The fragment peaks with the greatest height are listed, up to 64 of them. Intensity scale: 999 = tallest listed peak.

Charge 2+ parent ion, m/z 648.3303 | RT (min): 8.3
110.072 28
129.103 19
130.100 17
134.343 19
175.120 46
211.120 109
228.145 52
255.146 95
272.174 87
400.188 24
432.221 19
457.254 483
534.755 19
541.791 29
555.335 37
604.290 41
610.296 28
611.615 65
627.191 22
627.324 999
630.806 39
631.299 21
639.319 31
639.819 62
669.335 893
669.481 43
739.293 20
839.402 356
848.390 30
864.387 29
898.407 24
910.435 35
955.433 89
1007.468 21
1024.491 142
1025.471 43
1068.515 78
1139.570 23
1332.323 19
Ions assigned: [(175.120, "y1"), (272.174, "y2"), (457.254, "y4"), (669.335, "y6"), (898.407, "y9"), (955.433, "y10"), (1068.515, "y11"), (534.755, "y11^2+"), (228.145, "b2"), (627.324, "b7"), (839.402, "b9"), (910.435, "b10"), (1024.491, "b11"), (255.146, "y2-NH3"), (604.290, "y12-NH3^2+"), (211.120, "b2-NH3"), (610.296, "b7-NH3"), (1007.468, "b11-NH3"), (639.319, "precursor-H2O^2+"), (639.819, "precursor-NH3^2+")]
Match: ARLGGGDPDANPR
Probability: 0.99
Runners-up: n/a
Molecular formula: C52H86N20O19
Monoisotopic mass: 1294.6378 Da
Precursor error: +6.4 ppm
Intensity explained: 87%
Bonds covered: 8 of 12

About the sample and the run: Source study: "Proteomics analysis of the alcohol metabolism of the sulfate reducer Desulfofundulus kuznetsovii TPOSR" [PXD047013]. The sample comes from Desulfofundulus sp. TPOSR. The sample: strain: TPOSR (DSM 110707); genome: GCF_011393055.1; material: cells; treatment: methanol (20 mM) as electron donor; time: mid-exponential phase. Digestion enzyme: trypsin. Which instrument and fragmentation? Orbitrap Exploris 480 and HCD.